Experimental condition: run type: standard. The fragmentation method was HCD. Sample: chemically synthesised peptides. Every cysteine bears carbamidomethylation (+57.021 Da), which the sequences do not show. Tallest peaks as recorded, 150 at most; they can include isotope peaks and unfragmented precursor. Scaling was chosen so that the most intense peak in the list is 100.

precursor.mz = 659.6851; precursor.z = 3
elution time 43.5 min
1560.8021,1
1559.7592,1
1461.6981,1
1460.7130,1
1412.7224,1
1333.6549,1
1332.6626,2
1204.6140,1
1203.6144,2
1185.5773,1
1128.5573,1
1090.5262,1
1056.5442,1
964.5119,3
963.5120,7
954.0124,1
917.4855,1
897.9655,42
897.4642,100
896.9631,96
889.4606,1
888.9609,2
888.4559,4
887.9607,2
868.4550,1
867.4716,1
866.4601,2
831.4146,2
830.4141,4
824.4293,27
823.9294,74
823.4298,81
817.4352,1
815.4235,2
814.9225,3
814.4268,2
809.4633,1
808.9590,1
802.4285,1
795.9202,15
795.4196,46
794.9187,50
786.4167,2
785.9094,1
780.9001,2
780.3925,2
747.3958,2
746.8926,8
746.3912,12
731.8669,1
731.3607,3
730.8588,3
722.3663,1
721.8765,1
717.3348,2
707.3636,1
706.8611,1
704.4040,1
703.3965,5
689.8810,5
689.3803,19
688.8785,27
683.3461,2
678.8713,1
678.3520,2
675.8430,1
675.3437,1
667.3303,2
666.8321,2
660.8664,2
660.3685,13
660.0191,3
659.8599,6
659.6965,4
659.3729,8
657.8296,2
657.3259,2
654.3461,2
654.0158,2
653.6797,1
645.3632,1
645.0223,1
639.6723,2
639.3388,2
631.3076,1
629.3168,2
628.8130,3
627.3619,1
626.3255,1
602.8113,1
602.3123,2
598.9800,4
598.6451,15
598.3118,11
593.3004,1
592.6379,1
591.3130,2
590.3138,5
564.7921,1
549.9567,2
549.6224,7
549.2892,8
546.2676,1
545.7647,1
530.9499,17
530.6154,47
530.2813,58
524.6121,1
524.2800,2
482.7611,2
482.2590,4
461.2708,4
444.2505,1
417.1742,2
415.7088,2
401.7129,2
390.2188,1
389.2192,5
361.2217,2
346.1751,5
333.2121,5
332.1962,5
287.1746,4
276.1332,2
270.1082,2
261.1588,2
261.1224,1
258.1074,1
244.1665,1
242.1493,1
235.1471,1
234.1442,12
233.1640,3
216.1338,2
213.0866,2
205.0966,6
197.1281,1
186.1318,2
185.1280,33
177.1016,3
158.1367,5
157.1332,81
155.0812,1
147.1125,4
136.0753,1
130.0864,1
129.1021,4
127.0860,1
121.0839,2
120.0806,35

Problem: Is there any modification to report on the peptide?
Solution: Nope.

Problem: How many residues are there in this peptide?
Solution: The peptide has 18 residues.

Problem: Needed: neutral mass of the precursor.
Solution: 1976.033 Da, the result of (m/z minus 1.00728) times 3.

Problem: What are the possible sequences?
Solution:
1. AIFGPDGSRIPYIEQVSK | 0.99

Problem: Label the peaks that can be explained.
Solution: immonium F 120.0806, immonium F iso1 121.0839, GP-CO internal 127.0860, y1-H2O 129.1021, y1-NH3 130.0864, immonium Y 136.0753, y1 147.1125, GP internal 155.0812, a2 157.1332, a2 iso1 158.1367, FG-CO internal 177.1016, b2 185.1280, b2 iso1 186.1318, FG internal 205.0966, PD internal 213.0866, y2-H2O 216.1338, IF-CO internal 233.1640, y2 234.1442, y2 iso1 235.1471, EQ internal 258.1074, PY internal 261.1224, IF internal 261.1588, GPD internal 270.1082, b3 332.1962, y3 333.2121, a4 361.2217, b4 389.2192, b4 iso1 390.2188, FGPD internal 417.1742, y4 461.2708, y8++ 482.2590, y8++ iso1 482.7611, y15+++ 549.2892, y15+++ iso1 549.6224, y15+++ iso2 549.9567, y5 590.3138, y5 iso1 591.3130, y16+++ 598.3118, y16+++ iso1 598.6451, y16+++ iso2 598.9800, PDGSRI internal 626.3255, PYIEQ internal 631.3076, prec-H2O+++ 653.6797, prec-NH3+++ 654.0158, prec-NH3+++ iso1 654.3461, y12++ 688.8785, y12++ iso1 689.3803, y12++ iso2 689.8810, y6 703.3965, y6 iso1 704.4040, y13++ 746.3912, y13++ iso1 746.8926, y13++ iso2 747.3958, y14-H2O++ 785.9094, y14-H2O++ iso1 786.4167, y14++ 794.9187, y14++ iso1 795.4196, y14++ iso2 795.9202, y15-H2O++ 814.4268, y15-NH3++ 814.9225, y15-NH3++ iso1 815.4235, y15++ 823.4298, y15++ iso1 823.9294, y15++ iso2 824.4293, y7 866.4601, y16-H2O++ 887.9607, y16-NH3++ 888.4559, y16-NH3++ iso1 888.9609, y16-NH3++ iso2 889.4606, y16++ 896.9631, y16++ iso1 897.4642, y16++ iso2 897.9655, y8 963.5120, y8 iso1 964.5119